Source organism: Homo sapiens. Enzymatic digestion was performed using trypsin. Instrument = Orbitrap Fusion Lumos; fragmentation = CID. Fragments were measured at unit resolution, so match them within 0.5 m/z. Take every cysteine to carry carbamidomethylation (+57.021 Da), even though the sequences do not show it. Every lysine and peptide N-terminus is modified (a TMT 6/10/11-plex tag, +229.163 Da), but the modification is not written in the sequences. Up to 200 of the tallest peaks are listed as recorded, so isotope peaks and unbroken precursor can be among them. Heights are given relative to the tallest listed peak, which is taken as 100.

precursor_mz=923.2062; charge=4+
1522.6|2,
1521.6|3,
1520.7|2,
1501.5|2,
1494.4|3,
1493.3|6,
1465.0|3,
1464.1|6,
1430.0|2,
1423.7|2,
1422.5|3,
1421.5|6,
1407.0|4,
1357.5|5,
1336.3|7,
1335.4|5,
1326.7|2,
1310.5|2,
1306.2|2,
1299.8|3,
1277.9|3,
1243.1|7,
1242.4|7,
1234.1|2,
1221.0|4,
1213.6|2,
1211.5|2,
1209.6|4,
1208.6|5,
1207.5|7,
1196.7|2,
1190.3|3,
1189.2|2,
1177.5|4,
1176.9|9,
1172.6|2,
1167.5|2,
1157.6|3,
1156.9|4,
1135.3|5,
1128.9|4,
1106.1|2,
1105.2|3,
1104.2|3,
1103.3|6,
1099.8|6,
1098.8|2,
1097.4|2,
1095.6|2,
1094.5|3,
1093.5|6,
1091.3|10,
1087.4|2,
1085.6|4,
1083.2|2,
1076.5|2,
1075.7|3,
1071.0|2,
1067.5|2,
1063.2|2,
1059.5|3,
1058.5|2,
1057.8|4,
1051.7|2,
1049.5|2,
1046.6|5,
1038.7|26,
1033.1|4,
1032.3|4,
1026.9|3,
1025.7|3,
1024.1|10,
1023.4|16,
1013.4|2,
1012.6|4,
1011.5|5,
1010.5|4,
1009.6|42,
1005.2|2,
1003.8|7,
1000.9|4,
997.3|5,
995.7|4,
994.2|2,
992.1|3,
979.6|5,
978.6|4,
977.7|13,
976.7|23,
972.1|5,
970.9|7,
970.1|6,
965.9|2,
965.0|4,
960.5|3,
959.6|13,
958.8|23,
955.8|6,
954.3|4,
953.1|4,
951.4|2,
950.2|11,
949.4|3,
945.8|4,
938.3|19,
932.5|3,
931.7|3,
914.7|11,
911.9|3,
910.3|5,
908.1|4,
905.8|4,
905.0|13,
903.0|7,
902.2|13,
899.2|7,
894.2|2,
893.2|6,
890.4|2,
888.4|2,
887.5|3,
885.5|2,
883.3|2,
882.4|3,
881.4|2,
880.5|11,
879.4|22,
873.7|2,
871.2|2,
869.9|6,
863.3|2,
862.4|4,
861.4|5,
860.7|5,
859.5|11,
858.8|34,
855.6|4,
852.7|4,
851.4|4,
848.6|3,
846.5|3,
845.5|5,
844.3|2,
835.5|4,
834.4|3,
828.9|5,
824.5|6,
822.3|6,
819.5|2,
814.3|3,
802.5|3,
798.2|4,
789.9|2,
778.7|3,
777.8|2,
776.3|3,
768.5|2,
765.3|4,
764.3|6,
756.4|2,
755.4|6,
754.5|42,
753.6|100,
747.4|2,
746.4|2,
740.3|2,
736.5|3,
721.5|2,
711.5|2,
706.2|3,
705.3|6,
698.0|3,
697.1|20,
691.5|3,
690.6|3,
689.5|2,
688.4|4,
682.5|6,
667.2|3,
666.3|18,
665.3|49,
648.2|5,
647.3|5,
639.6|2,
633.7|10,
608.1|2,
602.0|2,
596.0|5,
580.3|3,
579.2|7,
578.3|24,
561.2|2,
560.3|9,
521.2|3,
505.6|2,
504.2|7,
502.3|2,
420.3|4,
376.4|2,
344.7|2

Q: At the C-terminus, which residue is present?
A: R, arginine.

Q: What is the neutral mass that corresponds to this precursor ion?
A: With 1.00728 as the proton mass, (m/z − 1.00728) × 4 = 3688.796 Da.

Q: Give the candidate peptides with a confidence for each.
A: KLM[Oxidation]SANASDLPLSIECFMNDVDVSGTMNR - 0.99

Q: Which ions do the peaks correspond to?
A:
  420.3 y3
  521.2 y4
  560.3 y5-H2O or b6^2
  578.3 y5
  579.2 y5 iso1
  665.3 y6
  666.3 y6 iso1
  697.1 b9^2
  753.6 b10^2
  764.3 y7
  765.3 y7 iso1
  858.8 b12^2
  879.4 y8
  880.5 y8 iso1
  902.2 b13^2
  958.8 b14^2
  1023.4 b15^2
  1176.9 b17^2
  1207.5 y11
  1208.6 y11 iso1

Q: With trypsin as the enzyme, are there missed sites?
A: 1, C-terminal to K1.

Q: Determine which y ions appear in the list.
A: y3, y4, y5, y6, y7, y8 and y11.

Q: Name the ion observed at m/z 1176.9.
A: It is b17^2 at m/z 1176.9: the first 17 residues (KLMSANASDLPLSIECF), charge 2+.